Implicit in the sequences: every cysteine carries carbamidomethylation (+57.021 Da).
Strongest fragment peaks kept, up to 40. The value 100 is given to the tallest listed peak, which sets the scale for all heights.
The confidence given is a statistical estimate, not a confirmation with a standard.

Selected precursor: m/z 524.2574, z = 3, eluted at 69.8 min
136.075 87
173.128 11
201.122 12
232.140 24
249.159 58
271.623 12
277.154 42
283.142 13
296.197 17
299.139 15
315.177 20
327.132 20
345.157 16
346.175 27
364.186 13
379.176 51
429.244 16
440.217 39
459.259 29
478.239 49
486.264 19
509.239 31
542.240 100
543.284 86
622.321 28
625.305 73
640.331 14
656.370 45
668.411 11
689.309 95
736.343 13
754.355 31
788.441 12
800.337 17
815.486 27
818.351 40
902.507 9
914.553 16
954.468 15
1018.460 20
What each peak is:
y2+: 232.14
y3+: 379.18
y4+: 542.24
y4++: 271.62
y5+: 689.31
y5++: 345.16
y6+: 818.35
y8+: 1018.46
b2+: 277.15
b3+: 440.22
b5+: 640.33
y3-CH4SO+: 315.18
y4-CH4SO+: 478.24
y5-CH4SO+: 625.31
y6-CH4SO+: 754.36
y6-H2O+: 800.34
y8-CH4SO+: 954.47
b5-H2O+: 622.32
a2+: 249.16
internal LS-CO: 173.13
internal LS: 201.12
internal YY-CO: 299.14
internal YY: 327.13
internal YLS-H2O: 346.18
internal YLS: 364.19
Imm-Y: 136.08
Candidates:
- IYYLSLEFYM[Oxidation]GR, probability 99%
Molecular formula: C75H107N15O20S | Calculated monoisotopic mass: 1569.7538 Da | Precursor error: -2.2 ppm | Matched intensity: 73% | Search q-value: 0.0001 | Neutral mass: 1569.750 Da | Order not fixed by the main ion series: I1-Y2, G11-R12
Another precursor seems to contribute: MKPLVVFVLGGPGAGK [z=3] - y5+ 429.24, y6+ 486.26, y7+ 543.28, y8+ 656.37, b6+ 668.41, b7+ 815.49, y10+ 902.51, b8+ 914.55

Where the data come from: Species: Mus musculus. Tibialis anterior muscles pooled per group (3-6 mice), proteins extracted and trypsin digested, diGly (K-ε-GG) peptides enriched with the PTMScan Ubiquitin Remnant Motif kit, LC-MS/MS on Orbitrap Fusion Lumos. Experimental condition: material: tibialis anterior muscle (pooled); extract: diGly (K-ε-GG) ubiquitin remnant peptide enrichment. Digested with trypsin. Measured on Orbitrap Fusion Lumos (HCD).